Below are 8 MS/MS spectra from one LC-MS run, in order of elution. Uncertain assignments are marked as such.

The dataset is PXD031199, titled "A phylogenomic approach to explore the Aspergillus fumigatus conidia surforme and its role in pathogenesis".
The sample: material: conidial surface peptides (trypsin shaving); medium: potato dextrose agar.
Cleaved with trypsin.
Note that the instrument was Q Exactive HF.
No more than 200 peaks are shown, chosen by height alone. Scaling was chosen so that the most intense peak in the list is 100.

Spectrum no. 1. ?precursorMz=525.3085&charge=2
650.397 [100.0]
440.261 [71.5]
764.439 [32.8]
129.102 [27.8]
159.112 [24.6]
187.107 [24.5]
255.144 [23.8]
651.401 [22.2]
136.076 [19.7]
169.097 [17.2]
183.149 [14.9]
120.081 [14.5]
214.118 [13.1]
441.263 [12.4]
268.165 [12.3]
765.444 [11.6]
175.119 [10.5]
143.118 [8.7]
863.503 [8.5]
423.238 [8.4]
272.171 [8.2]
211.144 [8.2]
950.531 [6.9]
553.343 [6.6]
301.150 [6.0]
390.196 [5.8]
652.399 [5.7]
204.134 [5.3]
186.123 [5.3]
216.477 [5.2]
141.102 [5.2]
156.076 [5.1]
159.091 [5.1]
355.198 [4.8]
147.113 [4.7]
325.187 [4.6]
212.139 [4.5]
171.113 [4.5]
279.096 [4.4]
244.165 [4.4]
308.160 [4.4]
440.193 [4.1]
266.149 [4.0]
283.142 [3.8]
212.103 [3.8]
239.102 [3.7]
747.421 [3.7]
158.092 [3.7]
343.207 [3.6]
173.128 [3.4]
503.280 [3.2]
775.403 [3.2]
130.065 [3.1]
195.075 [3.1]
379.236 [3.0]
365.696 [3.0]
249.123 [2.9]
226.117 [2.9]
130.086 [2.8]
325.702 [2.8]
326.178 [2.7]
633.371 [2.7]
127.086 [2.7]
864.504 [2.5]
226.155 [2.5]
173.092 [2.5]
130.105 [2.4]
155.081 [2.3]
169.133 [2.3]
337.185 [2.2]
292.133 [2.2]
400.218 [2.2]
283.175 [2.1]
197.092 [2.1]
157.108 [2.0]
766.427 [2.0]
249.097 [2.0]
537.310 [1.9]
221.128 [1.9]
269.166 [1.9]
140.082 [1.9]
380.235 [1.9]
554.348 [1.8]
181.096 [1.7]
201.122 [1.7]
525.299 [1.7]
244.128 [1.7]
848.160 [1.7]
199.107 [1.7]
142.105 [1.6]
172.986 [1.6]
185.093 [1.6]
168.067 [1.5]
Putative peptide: VSVNPLPAPR [very high]
Formula: C47H80N14O13
Observed mass: 1048.602 Da
Identified fragments: 157.108 = y1-H2O, 158.092 = y1-NH3, 159.112 = a2, 169.097 = b2-H2O, 175.119 = y1, 183.149 = internal-PL-CO, 186.123 = internal-VN-CO, 187.107 = b2, 211.144 = internal-PL, 212.103 = internal-NP, 214.118 = internal-VN, 255.144 = y2-NH3, 266.149 = internal-PAP, 268.165 = b3-H2O, 269.166 = b3-H2O+i, 272.171 = y2, 301.150 = internal-SVN, 325.187 = internal-NPL, 325.702 = y6(2+), 326.178 = y3-NH3, 343.207 = y3, 379.236 = internal-PLPA, 400.218 = b4, 423.238 = y4-NH3, 440.261 = y4, 441.263 = y4+i, 553.343 = y5, 554.348 = y5+i, 633.371 = y6-NH3, 650.397 = y6, 651.401 = y6+i, 652.399 = y6+2i, 764.439 = y7, 765.444 = y7+i, 863.503 = y8, 864.504 = y8+i, 950.531 = y9

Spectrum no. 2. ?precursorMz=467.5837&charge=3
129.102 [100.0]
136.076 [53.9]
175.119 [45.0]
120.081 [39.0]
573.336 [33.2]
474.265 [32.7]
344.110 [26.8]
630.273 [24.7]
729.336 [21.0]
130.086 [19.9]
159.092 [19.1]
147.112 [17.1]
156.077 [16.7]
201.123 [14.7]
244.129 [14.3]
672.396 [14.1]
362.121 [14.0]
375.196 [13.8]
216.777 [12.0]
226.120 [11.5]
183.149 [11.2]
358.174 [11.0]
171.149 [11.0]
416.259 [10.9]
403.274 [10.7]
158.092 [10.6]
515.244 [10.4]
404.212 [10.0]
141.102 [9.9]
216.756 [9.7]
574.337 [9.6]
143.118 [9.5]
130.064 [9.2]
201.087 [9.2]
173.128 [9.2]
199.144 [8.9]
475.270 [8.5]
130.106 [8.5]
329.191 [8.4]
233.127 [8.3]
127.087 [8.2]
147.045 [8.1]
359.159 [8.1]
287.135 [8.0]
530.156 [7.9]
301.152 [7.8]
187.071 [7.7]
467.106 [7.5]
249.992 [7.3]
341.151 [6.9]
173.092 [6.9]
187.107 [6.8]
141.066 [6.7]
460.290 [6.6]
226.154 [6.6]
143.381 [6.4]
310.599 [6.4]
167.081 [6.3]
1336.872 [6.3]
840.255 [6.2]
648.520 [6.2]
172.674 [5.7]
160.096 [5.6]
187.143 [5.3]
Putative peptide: KDDGVDVVVVAER [very high]
Formula: C59H101N17O22
Observed mass: 1399.729 Da
Identified fragments: 158.092 = y1-NH3, 175.119 = y1, 226.120 = b2-H2O, 244.129 = b2, 287.135 = y2-NH3, 341.151 = b3-H2O, 358.174 = y3-NH3, 359.159 = b3, 375.196 = y3, 474.265 = y4, 475.270 = y4+i, 515.244 = b5, 573.336 = y5, 574.337 = y5+i, 630.273 = b6, 672.396 = y6, 729.336 = b7

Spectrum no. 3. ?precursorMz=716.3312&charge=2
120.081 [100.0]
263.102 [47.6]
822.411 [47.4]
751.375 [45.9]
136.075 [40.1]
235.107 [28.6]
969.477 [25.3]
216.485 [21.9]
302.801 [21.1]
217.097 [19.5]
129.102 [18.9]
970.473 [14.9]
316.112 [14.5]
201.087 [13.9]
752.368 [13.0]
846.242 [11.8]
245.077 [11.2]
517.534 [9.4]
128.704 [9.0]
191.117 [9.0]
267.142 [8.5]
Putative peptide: FDEAFAGAGLRDY [high]
Formula: C65H90N16O21
Observed mass: 1430.648 Da
Identified fragments: 120.081 = imm(F), 136.075 = imm(Y), 201.087 = internal-EA, 235.107 = a2, 245.077 = internal-DE, 263.102 = b2, 316.112 = internal-DEA, 751.375 = y7, 822.411 = y8, 969.477 = y9, 970.473 = y9+i

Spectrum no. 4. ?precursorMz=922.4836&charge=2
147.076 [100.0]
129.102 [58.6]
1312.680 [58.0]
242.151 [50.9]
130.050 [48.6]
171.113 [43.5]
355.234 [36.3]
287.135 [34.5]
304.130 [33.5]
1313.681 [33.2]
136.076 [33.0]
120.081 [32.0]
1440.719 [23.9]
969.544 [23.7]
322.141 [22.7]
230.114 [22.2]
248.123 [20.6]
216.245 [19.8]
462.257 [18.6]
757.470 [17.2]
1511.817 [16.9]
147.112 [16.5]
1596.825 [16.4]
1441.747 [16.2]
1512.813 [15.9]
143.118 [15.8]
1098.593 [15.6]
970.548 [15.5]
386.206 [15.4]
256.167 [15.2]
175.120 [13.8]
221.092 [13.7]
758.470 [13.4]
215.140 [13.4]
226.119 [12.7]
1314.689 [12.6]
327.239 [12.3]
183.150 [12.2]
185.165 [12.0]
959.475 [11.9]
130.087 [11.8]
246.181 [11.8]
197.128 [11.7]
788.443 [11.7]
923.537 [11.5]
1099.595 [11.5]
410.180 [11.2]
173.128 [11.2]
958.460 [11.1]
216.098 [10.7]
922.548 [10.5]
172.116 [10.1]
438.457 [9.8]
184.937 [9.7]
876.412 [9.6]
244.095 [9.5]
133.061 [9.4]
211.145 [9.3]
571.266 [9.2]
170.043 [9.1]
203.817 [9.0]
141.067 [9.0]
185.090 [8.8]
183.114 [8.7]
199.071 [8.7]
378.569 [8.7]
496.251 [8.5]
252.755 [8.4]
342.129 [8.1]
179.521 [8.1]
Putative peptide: VAALVFRPDEVDQVGTQ [very high]
Formula: C81H130N22O27
Observed mass: 1842.953 Da
Identified fragments: 120.081 = imm(F), 130.050 = y1-NH3, 143.118 = a2, 147.076 = y1, 171.113 = b2, 172.116 = b2+i, 216.098 = internal-DQ-CO, 230.114 = y2-H2O, 242.151 = b3, 244.095 = internal-DQ, 248.123 = y2, 256.167 = internal-AAL, 287.135 = y3-H2O, 327.239 = a4, 342.129 = internal-PDE, 355.234 = b4, 386.206 = y4-H2O, 757.470 = b7, 758.470 = b7+i, 969.544 = b9, 970.548 = b9+i, 1098.593 = b10, 1099.595 = b10+i, 1312.680 = b12, 1313.681 = b12+i, 1314.689 = b12+2i, 1440.719 = b13, 1596.825 = b15

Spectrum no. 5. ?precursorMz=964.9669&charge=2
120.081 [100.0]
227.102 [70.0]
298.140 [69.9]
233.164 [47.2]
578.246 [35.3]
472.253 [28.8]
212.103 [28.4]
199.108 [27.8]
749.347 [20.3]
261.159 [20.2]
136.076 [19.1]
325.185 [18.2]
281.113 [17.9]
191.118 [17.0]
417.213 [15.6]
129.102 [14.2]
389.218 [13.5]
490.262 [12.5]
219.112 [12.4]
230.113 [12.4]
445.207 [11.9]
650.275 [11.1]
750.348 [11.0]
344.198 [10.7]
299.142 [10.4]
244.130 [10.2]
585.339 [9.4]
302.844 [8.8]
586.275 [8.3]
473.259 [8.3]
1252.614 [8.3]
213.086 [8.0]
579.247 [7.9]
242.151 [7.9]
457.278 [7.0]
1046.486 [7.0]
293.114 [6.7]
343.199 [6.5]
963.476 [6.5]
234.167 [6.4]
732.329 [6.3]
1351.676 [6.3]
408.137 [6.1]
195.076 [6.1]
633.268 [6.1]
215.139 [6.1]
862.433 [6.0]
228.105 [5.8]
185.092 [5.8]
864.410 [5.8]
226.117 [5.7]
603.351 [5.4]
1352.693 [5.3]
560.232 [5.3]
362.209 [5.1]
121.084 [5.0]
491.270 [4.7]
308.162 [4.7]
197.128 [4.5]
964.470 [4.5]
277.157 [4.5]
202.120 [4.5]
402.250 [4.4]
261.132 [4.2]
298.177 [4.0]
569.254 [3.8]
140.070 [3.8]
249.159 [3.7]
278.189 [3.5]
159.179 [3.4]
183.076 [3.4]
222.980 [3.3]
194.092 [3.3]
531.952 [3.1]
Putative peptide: FIQTLYEDKNVPEAFD [high]
Formula: C89H129N19O29
Observed mass: 1927.919 Da
Identified fragments: 120.081 = imm(F), 121.084 = imm(F)+i, 136.076 = imm(Y), 233.164 = a2, 234.167 = a2+i, 261.159 = b2, 281.113 = y2, 298.140 = internal-PEA, 299.142 = internal-PEA+i, 325.185 = internal-IQT-H2O, 343.199 = internal-IQT, 389.218 = b3, 408.137 = internal-YED, 445.207 = internal-PEAF, 472.253 = b4-H2O, 473.259 = b4-H2O+i, 490.262 = b4, 491.270 = b4+i, 560.232 = y5-H2O, 578.246 = y5, 579.247 = y5+i, 585.339 = b5-H2O, 603.351 = b5, 1252.614 = b10, 1351.676 = b11

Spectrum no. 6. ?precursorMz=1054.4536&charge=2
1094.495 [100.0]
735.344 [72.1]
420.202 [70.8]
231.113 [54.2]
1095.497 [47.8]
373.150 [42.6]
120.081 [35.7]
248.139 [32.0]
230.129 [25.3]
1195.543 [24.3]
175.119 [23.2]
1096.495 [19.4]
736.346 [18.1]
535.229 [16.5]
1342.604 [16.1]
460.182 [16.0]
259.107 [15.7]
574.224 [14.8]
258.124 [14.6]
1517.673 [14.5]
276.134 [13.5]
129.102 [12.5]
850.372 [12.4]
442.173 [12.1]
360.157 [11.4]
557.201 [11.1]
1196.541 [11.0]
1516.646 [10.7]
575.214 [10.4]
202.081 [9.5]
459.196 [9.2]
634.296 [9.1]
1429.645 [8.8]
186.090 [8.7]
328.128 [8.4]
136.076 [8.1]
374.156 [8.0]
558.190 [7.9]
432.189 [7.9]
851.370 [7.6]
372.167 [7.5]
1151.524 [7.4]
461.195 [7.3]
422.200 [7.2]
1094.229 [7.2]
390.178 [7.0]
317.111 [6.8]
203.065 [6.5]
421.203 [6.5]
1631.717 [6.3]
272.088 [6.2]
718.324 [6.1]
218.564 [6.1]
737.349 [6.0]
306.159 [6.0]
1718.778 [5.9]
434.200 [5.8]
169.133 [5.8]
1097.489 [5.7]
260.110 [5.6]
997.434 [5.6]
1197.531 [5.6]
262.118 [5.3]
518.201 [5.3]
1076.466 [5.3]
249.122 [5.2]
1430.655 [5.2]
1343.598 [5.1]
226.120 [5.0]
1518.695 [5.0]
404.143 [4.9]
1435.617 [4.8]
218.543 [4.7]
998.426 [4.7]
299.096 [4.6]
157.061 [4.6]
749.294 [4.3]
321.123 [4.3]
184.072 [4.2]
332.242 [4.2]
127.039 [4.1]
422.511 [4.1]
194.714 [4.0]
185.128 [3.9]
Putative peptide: QFNSDSSFTPFDTVN(+0.98)NMR [very high]
Formula: C90H130N24O33S
Observed mass: 2106.893 Da
Identified fragments: 120.081 = imm(F), 175.119 = y1, 184.072 = internal-NS-H2O, 202.081 = internal-NS, 203.065 = internal-SD, 231.113 = internal-FT-H2O, 248.139 = a2, 249.122 = internal-FT, 258.124 = b2-H2O, 259.107 = b2-NH3, 260.110 = b2-NH3+i, 262.118 = internal-FN, 276.134 = b2, 299.096 = internal-NSD-H2O, 306.159 = y2, 317.111 = internal-NSD, 360.157 = internal-PFD, 372.167 = b3-H2O, 373.150 = b3-NH3, 374.156 = b3-NH3+i, 390.178 = b3, 404.143 = internal-NSDS, 420.202 = y3, 421.203 = y3+i, 459.196 = b4-H2O, 460.182 = b4-NH3, 518.201 = y4-NH3, 535.229 = y4, 574.224 = b5-H2O, 575.214 = b5-NH3, 634.296 = y5, 718.324 = y6-NH3, 735.344 = y6, 736.346 = y6+i, 737.349 = y6+2i, 850.372 = y7, 851.370 = y7+i, 997.434 = y8, 1094.495 = y9, 1095.497 = y9+i, 1096.495 = y9+2i, 1097.489 = y9+3i, 1195.543 = y10, 1196.541 = y10+i, 1342.604 = y11, 1343.598 = y11+i, 1429.645 = y12, 1430.655 = y12+i, 1631.717 = y14

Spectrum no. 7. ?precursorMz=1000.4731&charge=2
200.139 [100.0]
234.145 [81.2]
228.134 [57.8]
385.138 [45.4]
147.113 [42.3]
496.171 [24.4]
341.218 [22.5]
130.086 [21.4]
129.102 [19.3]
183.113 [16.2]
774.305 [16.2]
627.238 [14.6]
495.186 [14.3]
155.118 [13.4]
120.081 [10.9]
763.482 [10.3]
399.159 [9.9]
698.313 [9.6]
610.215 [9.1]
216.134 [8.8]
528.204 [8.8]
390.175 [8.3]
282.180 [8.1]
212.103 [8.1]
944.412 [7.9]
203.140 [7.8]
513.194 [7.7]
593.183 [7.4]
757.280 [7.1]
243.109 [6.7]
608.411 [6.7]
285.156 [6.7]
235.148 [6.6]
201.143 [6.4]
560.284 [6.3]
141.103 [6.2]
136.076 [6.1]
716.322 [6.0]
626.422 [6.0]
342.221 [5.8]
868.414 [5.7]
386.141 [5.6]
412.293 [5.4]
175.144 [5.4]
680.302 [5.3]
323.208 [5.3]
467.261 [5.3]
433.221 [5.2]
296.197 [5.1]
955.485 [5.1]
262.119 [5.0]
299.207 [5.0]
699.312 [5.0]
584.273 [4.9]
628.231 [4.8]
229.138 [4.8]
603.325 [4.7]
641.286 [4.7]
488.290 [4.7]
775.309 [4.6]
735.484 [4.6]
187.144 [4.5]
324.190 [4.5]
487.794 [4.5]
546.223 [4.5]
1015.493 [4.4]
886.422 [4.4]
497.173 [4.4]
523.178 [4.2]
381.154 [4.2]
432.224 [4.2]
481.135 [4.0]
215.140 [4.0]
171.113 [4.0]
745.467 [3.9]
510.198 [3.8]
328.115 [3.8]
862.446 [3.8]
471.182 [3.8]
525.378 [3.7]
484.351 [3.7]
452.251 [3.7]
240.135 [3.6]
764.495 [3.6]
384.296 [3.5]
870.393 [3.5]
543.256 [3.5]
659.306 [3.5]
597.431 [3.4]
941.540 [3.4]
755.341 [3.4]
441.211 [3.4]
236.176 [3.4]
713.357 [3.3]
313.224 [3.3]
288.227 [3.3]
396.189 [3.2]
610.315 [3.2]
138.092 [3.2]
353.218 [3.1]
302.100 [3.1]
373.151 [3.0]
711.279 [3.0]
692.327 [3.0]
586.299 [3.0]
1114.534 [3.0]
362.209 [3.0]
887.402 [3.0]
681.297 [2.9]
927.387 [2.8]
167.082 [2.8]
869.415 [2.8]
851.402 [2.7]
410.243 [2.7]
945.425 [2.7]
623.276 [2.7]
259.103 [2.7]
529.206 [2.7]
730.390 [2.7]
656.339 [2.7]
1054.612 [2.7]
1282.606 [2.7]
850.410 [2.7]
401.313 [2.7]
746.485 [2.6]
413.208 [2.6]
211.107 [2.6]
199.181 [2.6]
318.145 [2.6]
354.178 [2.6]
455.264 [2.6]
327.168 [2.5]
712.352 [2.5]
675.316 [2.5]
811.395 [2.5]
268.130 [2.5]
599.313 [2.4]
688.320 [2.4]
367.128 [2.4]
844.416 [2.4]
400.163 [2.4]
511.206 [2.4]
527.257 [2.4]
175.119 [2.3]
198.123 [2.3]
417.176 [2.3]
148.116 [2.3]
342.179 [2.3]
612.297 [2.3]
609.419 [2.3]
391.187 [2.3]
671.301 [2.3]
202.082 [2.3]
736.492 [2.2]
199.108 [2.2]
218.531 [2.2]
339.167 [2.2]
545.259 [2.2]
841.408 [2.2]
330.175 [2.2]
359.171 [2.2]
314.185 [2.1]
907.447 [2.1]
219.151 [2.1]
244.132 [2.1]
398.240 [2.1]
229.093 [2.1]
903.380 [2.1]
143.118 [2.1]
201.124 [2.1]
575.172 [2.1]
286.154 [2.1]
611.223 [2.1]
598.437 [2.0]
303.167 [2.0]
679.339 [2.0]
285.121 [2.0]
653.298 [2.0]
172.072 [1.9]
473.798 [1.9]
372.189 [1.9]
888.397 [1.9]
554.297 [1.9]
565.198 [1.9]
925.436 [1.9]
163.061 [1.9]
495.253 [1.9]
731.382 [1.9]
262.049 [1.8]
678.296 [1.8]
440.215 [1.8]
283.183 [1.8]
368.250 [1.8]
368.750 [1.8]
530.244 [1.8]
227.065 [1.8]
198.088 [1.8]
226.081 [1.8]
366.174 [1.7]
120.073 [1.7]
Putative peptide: no confident match
Observed mass: 1998.932 Da

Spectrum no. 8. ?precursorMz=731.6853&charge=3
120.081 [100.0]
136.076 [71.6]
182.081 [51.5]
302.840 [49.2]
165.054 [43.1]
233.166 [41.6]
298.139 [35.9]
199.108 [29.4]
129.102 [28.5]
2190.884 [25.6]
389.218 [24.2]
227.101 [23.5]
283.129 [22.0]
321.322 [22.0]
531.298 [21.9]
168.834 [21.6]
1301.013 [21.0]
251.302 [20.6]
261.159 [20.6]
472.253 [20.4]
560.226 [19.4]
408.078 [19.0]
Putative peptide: FIQTLYEDKNVPEAFDTY [low]
Observed mass: 2192.034 Da
Identified fragments: 120.081 = imm(F), 136.076 = imm(Y), 182.081 = y1, 199.108 = internal-PE-CO, 227.101 = internal-PE, 233.166 = a2, 261.159 = b2, 283.129 = y2, 298.139 = internal-PEA, 389.218 = b3, 472.253 = b4-H2O